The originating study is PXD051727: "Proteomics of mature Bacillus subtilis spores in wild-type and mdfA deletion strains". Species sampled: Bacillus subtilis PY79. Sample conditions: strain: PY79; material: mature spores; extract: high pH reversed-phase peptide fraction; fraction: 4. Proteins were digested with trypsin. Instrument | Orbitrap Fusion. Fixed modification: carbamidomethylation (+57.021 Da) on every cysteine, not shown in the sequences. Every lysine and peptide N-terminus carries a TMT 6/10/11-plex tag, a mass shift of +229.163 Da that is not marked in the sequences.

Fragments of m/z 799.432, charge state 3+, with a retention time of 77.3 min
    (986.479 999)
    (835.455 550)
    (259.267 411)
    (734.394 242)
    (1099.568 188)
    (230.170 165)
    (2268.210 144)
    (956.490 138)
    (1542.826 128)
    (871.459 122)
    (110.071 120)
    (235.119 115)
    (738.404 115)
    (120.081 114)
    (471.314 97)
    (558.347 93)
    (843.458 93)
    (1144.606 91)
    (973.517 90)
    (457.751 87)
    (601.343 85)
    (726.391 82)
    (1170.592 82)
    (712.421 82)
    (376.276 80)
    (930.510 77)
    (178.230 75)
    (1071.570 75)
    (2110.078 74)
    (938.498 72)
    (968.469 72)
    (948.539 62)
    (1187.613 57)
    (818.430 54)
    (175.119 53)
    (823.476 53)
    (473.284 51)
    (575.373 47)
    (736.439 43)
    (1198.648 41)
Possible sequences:
1. FIEDHDLVFIDSGTTTK, probability 99%
Modified residues: only the fixed ones | Chemical formula: C103[13C]8H172N22[15N]2O34 | Share of listed intensity explained: 46% | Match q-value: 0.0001 | Taxon: Bacillus subtilis | Precursor neutral mass: 2395.274 Da | Order taken from the database: F1-D4, F9-I10, G13-T16
Assigned peaks:
- 110.071: imm(H)
- 120.081: imm(F)
- 230.170: whole tag
- 376.276: y1
- 734.394: b4
- 736.439: y5
- 823.476: y6
- 843.458: a5
- 871.459: b5
- 938.498: y7
- 968.469: b6-H2O
- 986.479: b6
- 1071.570: a7
- 1099.568: b7
- 1198.648: b8